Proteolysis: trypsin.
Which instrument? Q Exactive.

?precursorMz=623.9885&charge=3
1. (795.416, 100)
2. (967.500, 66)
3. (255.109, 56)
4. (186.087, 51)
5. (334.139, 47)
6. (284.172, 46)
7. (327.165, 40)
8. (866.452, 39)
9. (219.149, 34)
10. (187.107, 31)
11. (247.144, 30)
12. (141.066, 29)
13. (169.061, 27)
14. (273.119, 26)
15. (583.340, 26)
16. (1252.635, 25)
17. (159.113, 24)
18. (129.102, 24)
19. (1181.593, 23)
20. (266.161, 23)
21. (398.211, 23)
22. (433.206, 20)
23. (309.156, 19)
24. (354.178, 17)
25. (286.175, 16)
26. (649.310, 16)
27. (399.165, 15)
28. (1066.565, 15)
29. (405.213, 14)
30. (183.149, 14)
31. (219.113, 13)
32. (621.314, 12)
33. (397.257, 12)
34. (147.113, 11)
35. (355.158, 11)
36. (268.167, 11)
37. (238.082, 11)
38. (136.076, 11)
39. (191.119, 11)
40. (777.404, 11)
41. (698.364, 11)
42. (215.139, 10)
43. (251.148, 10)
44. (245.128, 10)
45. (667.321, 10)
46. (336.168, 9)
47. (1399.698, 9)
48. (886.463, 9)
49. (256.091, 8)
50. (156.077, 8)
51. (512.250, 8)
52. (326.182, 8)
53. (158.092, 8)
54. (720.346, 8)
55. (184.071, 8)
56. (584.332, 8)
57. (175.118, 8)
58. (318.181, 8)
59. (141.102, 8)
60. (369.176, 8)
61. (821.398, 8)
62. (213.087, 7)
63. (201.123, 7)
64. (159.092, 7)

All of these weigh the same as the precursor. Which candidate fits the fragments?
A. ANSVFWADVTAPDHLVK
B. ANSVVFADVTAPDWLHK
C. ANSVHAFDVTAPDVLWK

ANSVVFADVTAPDWLHK, choice B.

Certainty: very high
Assigned peaks:
147.113	y1 +K
284.172	y2 +H
397.257	y3 +L
583.340	y4 +W
698.364	y5 +D
795.416	y6 +P
398.211	y6^2
866.452	y7 +A
967.500	y8 +T
1066.565	y9 +V
1181.593	y10 +D
1252.635	y11 +A
1399.698	y12 +F
186.087	b2 +AN
273.119	b3 +S
129.102	y1-18
266.161	y2-18
777.404	y6-18
169.061	b2-17
255.109	b3-18
256.091	b3-17
354.178	b4-18
355.158	b4-17
158.092	a2
245.128	a3
159.113	internal SV-28
187.107	internal SV
191.119	internal FA-28
201.123	internal VT
213.087	internal PD
219.113	internal FA
219.149	internal VF-28
247.144	internal VF
251.148	internal LH
268.167	internal SVV-18
286.175	internal SVV
318.181	internal VFA
334.139	internal FAD
399.165	internal PDW
433.206	internal VFAD
512.250	internal PDWL
649.310	internal PDWLH
159.092	imm(W)